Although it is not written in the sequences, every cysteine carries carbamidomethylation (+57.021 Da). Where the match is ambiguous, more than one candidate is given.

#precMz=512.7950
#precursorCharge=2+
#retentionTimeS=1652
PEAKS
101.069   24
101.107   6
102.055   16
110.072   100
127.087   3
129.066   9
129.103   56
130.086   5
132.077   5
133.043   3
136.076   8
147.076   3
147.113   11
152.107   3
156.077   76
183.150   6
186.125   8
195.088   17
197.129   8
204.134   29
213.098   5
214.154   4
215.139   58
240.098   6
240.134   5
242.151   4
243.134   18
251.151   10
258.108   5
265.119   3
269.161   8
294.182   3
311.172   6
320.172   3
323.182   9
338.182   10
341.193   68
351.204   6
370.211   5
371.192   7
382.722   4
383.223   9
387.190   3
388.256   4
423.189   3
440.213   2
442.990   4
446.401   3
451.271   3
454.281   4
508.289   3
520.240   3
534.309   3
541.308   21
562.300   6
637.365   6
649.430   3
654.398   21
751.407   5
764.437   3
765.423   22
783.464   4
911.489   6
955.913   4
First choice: LEQLSIHGK 99%
Molecular formula: C45H77N13O14 | Calculated mass: 1023.5713 Da | Share of listed intensity explained: 68% | Bonds covered: 8 of 8 | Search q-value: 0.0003 | Protein match: Uncharacterized protein (HMPREF9195_00560, A0AA87NNN3) | Residues: 259-267 | Measured neutral mass: 1023.575 Da | Order not shown by the fragments: none
Peaks accounted for: immonium K 101.107; immonium E 102.055; immonium H 110.072; y1-H2O 129.103; y1-NH3 130.086; y1 147.113; y2-H2O 186.125; HG internal 195.088; y2 204.134; QL-CO internal 214.154; a2 215.139; EQ-H2O internal 240.098; QL internal 242.151; b2 243.134; IH internal 251.151; EQ internal 258.108; SIH-H2O internal 320.172; y3-H2O 323.182; SIH internal 338.182; y3 341.193; b3 371.192; y7-H2O++ 382.722; y4 454.281; y5 541.308; y6-NH3 637.365; y6 654.398; y7-H2O 764.437; y7-NH3 765.423; y8 911.489

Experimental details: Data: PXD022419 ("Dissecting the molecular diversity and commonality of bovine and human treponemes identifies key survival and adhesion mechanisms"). Proteolysis was carried out with trypsin. These spectra were measured on Q Exactive.